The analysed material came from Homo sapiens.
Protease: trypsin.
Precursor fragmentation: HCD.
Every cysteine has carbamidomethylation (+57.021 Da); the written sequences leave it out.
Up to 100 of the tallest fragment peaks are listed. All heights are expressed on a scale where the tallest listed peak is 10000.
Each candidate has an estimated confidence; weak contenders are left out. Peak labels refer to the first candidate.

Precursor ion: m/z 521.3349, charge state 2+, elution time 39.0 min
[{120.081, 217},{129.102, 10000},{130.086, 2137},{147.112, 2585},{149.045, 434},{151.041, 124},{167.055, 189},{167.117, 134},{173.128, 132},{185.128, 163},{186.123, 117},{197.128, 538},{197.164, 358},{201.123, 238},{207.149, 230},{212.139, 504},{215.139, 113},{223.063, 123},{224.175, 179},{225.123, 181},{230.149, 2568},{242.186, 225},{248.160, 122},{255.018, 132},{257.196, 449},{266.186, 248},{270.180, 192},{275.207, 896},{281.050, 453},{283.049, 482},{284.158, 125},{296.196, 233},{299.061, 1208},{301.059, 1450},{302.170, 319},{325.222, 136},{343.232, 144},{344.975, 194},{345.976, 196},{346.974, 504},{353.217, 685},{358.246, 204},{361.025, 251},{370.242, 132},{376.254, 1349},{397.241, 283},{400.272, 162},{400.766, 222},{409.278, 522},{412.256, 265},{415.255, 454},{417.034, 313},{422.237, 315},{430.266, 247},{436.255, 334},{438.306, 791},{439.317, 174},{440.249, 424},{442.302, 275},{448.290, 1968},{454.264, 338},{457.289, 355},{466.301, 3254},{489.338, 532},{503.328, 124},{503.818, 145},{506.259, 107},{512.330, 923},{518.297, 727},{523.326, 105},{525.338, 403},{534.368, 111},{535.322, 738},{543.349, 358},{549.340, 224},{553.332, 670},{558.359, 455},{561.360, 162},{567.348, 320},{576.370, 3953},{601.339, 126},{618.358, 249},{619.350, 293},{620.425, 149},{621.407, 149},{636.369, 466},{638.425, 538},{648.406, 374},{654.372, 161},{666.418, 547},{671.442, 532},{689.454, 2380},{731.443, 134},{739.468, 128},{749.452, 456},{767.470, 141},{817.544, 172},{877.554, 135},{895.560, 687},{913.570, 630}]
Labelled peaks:
- y1, 147.112
- y2, 275.207
- y3, 376.254
- y4, 489.338
- y5, 576.370
- y6, 689.454
- y7, 817.544
- y7^2, 409.278
- b2, 225.123
- b3, 353.217
- b4, 466.301
- b5, 553.332
- b6, 666.418
- b7, 767.470
- b8, 895.560
- y1-18, 129.102
- y1-17, 130.086
- y2-18, 257.196
- y3-18, 358.246
- y5-18, 558.359
- y6-18, 671.442
- y7-18^2, 400.272
- y7-17^2, 400.766
- b5-18, 535.322
- b6-18, 648.406
- b7-18, 749.452
- b8-18, 877.554
- a2, 197.128
- a3, 325.222
- a4, 438.306
- a5, 525.338
- a6, 638.425
- a7, 739.468
- precursor-18^2, 512.330
- internal LS-28, 173.128
- internal LS, 201.123
- internal TK-18, 212.139
- internal IT, 215.139
- internal TK, 230.149
- internal LK, 242.186
- internal SIT-18, 284.158
- internal SIT, 302.170
- internal ITK, 343.232
- internal LSIT, 415.255
- internal SITK, 430.266
- internal LKLS, 442.302
Leading candidate: [-17.0265]-QLKLSITKK (confidence 0.99)
PTMs: cyclisation to pyroglutamate on the N-terminus
Formula: C48H88N12O13
Monoisotopic mass: 1040.6594 Da
Error: -4.0 ppm
Matched intensity: 71%
Bond coverage: 7 of 8
Species: Homo sapiens
Precursor neutral mass: 1040.655 Da
Order taken from the database: Q1-L2